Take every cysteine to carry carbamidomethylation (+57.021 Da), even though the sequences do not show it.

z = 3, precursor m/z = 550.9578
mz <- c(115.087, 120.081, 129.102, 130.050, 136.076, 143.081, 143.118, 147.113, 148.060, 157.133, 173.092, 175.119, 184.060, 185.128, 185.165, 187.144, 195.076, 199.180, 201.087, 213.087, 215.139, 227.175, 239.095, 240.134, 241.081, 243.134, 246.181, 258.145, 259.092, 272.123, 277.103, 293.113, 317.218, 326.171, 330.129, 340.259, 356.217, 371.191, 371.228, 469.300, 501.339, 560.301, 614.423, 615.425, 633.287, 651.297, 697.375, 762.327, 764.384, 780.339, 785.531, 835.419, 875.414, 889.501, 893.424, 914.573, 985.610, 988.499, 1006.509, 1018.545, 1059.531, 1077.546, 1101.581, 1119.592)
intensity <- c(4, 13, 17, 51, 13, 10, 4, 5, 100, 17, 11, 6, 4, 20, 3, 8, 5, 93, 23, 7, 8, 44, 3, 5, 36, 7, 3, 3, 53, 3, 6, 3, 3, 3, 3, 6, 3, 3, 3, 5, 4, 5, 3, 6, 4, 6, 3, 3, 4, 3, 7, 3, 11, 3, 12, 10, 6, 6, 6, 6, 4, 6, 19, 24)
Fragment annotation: 148.060: y1 | 277.103: y2 | 227.175: b2 | 340.259: b3 | 469.300: b4 | 889.501: b7 | 1018.545: b8 | 1119.592: b9 | 560.301: b9(2+) | 130.050: y1-H2O | 259.092: y2-H2O | 330.129: y3-H2O | 1101.581: b9-H2O | 199.180: a2 | 115.087: int AA-CO | 143.081: int AA | 157.133: int LA-CO | 173.092: int AE-CO | 185.128: int LA | 187.144: int TL-CO | 201.087: int AE | 215.139: int TL | 240.134: int EK-H2O | 243.134: int LE | 258.145: int EK | 272.123: int AAE | 293.113: int YE | 356.217: int ILE | 371.228: int LEK | 136.076: imm. Y
Shortlist:
- LILEKYEETLAAEE (99%)
Modifications: none
Formula: C74H119N15O27
Calculated mass: 1649.8400 Da
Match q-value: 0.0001
Taxon: Roseburia intestinalis
Observed mass: 1649.852 Da
Order taken from the database: K5-E7, L10-A12

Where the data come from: The sample was taken from Roseburia intestinalis L1-82. Conditions of this sample: strain: L1-82; genome: PRJNA30005; medium: YCFA with 0.5% glucose; time: mid-exponential phase. Digest: trypsin. MS instrument: Q Exactive | fragmentation: HCD.